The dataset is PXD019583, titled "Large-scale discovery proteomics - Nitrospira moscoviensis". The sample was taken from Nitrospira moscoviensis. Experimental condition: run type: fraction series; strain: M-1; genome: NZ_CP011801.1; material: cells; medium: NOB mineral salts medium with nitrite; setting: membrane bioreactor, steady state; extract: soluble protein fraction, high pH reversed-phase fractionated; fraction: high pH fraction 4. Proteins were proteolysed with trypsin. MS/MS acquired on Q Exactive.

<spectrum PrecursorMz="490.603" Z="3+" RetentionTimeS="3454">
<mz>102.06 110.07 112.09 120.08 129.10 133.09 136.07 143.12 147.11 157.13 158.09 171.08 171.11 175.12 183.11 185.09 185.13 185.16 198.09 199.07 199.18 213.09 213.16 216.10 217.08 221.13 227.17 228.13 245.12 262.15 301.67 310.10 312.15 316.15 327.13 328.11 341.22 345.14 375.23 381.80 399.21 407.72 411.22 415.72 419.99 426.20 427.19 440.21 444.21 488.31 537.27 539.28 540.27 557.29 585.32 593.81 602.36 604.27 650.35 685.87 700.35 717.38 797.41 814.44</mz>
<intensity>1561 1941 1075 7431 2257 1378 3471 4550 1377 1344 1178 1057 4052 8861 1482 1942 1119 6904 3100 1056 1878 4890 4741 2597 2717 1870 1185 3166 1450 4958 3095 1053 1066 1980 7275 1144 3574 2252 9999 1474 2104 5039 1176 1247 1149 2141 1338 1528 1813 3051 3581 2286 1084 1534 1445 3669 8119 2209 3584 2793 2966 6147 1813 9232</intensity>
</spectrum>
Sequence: IVQSEVPDNLLSR (0.99)
Mods: none; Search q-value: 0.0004; From protein: Negative regulator of genetic competence ClpC/MecB (clpC, A0A0K2GD33); Protein's organism: Nitrospira moscoviensis; Residues whose order the peaks leave open: I1-V2, S4-E5
Explained peaks:
175.12  y1
262.15  y2
375.23  y3
488.31  y4
602.36  y5
717.38  y6
814.44  y7
407.72  y7^2
213.16  b2
341.22  b3
557.29  b5
158.09  y1-NH3
245.12  y2-NH3
700.35  y6-NH3
797.41  y7-NH3
411.22  b4-NH3
539.28  b5-H2O
185.16  a2
185.09  internal PD-CO
198.09  internal QS-H2O
199.07  internal SE-H2O
199.18  internal LL-CO
213.09  internal PD
216.10  internal QS
217.08  internal SE
227.17  internal LL
228.13  internal VQ
312.15  internal VPD
316.15  internal SEV
327.13  internal PDN
345.14  internal QSE
426.20  internal VPDN
440.21  internal PDNL
444.21  internal VQSE
102.06  Imm-E
112.09  Imm-R-NH3